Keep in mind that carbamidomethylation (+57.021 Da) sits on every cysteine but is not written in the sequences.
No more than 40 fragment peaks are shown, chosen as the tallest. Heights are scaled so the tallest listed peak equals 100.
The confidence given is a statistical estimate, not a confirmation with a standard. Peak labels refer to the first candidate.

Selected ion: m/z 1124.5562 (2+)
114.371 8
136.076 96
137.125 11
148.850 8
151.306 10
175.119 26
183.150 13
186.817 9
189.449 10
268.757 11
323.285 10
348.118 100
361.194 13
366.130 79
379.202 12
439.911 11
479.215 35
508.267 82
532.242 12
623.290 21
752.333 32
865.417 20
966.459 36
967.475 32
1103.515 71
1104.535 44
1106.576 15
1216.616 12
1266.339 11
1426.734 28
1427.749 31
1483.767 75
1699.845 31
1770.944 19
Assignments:
175.119,y1
361.194,y2
508.267,y3
623.290,y4
752.333,y5
865.417,y6
966.459,y7
1103.515,y8
1216.616,y9
1426.734,y11
1483.767,y12
366.130,b3
479.215,b4
348.118,b3-H2O
532.242,b5-H2O
136.076,imm(Y)
1427.749,y11 M+1
Top hit: DSYIASQGPLLHTIEDFWR
Probability correct: 0.99
Elemental formula: C103H150N26O31; Calculated monoisotopic mass: 2247.0960 Da; Intensity explained: 74%; Bond coverage: 13 of 18; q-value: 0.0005; Observed mass: 2247.098 Da; Residues the ladder does not order: D1-Y3, A5-Q7, P9-L10

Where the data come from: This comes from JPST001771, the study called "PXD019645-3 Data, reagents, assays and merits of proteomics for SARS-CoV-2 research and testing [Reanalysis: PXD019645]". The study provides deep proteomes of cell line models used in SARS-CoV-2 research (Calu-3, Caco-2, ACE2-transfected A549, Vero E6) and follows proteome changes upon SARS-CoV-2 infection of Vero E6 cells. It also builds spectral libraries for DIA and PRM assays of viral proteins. Recorded for this sample: material: cells. Enzymatic digestion was performed using trypsin. What were the spectra measured on? Orbitrap Fusion Lumos.